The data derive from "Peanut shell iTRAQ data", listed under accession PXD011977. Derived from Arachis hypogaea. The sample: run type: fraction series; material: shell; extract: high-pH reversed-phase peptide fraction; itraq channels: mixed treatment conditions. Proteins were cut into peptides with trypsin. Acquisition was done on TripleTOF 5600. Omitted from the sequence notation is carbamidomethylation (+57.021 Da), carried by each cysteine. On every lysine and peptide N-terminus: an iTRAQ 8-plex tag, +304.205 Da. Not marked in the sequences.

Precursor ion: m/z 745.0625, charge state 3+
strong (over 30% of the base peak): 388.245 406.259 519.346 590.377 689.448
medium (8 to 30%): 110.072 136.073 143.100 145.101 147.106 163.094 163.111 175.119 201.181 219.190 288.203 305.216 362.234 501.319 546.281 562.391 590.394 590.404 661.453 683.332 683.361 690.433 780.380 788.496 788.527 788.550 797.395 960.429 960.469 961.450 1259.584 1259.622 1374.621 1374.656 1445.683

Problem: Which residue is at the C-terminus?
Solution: Arginine, symbol R.

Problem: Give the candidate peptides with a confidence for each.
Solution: TIAVVAN(+0.98)GEIYNHEELR (confidence 95%)

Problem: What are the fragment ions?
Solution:
175.119  y1
288.203  y2
546.281  y4
797.395  y6
960.469  y7
1259.584  y10
1374.621  y11
1445.683  y12
406.259  b1
519.346  b2
590.377  b3
689.448  b4
788.527  b5
562.391  a3
661.453  a4
110.072  H immonium
136.073  Y immonium

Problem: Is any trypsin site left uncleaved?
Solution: None were missed.

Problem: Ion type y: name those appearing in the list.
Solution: y1, y2, y4, y6, y7, y10, y11 and y12.